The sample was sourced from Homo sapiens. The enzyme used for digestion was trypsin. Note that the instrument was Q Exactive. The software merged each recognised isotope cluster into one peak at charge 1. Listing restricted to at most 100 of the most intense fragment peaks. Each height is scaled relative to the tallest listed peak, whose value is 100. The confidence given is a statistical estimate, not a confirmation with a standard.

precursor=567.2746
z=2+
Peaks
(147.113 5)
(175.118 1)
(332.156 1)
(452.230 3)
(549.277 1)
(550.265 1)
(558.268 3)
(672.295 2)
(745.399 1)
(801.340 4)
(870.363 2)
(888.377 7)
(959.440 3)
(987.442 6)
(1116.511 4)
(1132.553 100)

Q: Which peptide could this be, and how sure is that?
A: RQEEEESVK
Estimated confidence: high

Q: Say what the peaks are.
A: 147.113 y1; 558.268 prec-H2O(2+); 672.295 b5; 801.340 b6; 870.363 b7-H2O; 888.377 b7; 959.440 y8-H2O; 987.442 b8

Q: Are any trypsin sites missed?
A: It contains 1, located after R1.

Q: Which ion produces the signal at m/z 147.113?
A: The signal at m/z 147.113 corresponds to y1, namely the last residue (K), charge 1+.

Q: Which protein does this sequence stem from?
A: YTH domain-containing family protein 2 (YTHDF2, Q9Y5A9), residues 563 to 571.